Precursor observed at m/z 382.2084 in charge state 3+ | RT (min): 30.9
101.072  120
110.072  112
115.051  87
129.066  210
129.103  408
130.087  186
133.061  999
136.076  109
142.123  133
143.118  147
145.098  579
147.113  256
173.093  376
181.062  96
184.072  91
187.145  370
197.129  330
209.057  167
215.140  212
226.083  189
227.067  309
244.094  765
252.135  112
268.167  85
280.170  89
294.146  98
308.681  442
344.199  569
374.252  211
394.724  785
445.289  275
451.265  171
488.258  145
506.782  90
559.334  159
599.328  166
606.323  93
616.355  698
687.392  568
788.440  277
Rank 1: DQITAGNAARK
P(correct): 99%
Modifications: none
Theoretical neutral mass: 1143.5996 Da
Error: +3.3 ppm
Cleavages seen: 8 of 10
Neutral mass: 1143.603 Da
Peak assignments:
| m/z | ion |
|---|---|
| 101.072 | imm Q |
| 129.066 | internal AG |
| 129.103 | y1-H2O |
| 130.087 | y1-NH3 |
| 145.098 | internal TA-CO |
| 147.113 | y1 |
| 173.093 | internal TA |
| 187.145 | internal IT-CO |
| 197.129 | internal IT-H2O |
| 215.140 | internal IT |
| 226.083 | b2-H2O |
| 227.067 | b2-NH3 |
| 244.094 | b2 |
| 280.170 | y5²⁺ |
| 308.681 | y6²⁺ |
| 344.199 | y7²⁺ |
| 374.252 | y3 |
| 394.724 | y8²⁺ |
| 445.289 | y4 |
| 451.265 | y9²⁺ |
| 506.782 | y10-NH3²⁺ |
| 559.334 | y5 |
| 599.328 | y6-NH3 |
| 616.355 | y6 |
| 687.392 | y7 |
| 788.440 | y8 |

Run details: Taxon: Homo sapiens. Conditions of this sample: material: colorectal tissue, microdissected cells (FFPE); clinical group: cancer. Peptides were produced with trypsin as the protease. The spectra were recorded with HCD fragmentation.